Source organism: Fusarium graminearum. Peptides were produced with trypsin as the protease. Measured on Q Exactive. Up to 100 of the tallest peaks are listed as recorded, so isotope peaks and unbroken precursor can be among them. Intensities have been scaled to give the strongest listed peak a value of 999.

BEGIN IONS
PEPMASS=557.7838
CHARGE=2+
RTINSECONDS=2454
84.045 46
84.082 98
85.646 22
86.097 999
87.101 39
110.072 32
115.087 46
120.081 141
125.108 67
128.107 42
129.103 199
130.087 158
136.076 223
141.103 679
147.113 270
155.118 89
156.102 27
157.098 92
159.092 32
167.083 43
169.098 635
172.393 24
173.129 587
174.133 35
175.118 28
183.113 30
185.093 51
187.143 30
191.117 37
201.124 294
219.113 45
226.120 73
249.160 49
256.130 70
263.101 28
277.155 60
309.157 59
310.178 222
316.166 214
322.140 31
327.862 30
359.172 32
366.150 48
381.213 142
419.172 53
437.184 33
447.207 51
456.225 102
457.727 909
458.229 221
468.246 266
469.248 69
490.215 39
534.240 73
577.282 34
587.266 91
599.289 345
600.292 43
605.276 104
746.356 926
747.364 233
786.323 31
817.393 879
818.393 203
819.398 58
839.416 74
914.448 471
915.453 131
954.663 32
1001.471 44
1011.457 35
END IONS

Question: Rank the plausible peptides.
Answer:
1) LSPAFMSAYK (firm)

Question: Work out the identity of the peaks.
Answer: 86.097: L/I immonium; 746.356: y6; 457.727: y8(2+); 817.393: y7; 141.103: int PA-28; 169.098: int PA; 173.129: a2; 914.448: y8; 599.289: y5; 201.124: b2; 147.113: y1; 468.246: y4; 747.364: y6+i; 136.076: Y immonium; 310.178: y2; 458.229: y8(2+)+i; 316.166: int PAF; 818.393: y7+i; 129.103: y1-18; 130.087: y1-17; 381.213: y3; 120.081: F immonium; 915.453: y8+i; 605.276: int PAFMSA; 84.082: K-17 immonium; 157.098: int SP-28; 534.240: int PAFMS; 256.130: int SPA; 469.248: y4+i; 819.398: y7+2i; 447.207: int PAFM; 185.093: int SP; 366.150: int FMS; 219.113: int AF; 1001.471: y9; 600.292: y5+i; 167.083: int SP-18; 87.101: L/I immonium+i; 191.117: int AF-28; 174.133: a2+i; 437.184: int AFMS; 322.140: int SAY; 183.113: b2-18

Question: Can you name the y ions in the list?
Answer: y1, y2, y3, y4, y5, y6, y7, y8 and y9.